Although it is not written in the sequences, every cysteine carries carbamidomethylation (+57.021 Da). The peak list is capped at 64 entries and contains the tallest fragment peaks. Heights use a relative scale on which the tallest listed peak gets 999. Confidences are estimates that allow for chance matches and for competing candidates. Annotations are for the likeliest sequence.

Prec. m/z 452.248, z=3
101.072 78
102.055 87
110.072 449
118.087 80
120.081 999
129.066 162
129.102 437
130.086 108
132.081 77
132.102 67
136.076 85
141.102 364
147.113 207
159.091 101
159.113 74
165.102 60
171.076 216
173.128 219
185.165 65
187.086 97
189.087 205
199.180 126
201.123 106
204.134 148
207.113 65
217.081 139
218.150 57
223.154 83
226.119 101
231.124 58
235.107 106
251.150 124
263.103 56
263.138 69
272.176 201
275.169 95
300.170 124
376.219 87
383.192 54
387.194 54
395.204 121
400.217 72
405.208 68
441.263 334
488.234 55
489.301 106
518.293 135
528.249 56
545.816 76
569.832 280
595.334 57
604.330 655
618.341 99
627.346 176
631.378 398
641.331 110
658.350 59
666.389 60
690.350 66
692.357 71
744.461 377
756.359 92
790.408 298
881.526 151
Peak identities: 405.208 is y3, 518.293 is y4, 631.378 is y5, 744.461 is y6, 881.526 is y7, 441.263 is y7++, 569.832 is y10++, 627.346 is y11++, 217.081 is b2, 387.194 is y3-H2O, 618.341 is y11-H2O++, 595.334 is b11-H2O++, 189.087 is a2, 395.204 is int. SGIH, 102.055 is Imm-E, 110.072 is Imm-H
Proposed peptides:
- TDSGIHIILRTE: very strong, 99%
PTMs: none | Molecular formula: C58H99N17O20 | Monoisotopic mass: 1353.7252 Da | Bond coverage: 7 of 11 | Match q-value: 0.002 | Source protein: Peptidyl-prolyl cis-trans isomerase NIMA-interacting 1 (PIN1, Q13526) | Protein positions: 152-163

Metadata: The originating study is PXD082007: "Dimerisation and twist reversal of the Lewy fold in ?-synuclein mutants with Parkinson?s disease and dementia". The sample was prepared from Homo sapiens. Sample details: material: brain; extract: sarkosyl-insoluble fraction; method: label-free LC-MS/MS, Q Exactive Plus. The enzyme used for digestion was trypsin. Fragmentation method: HCD.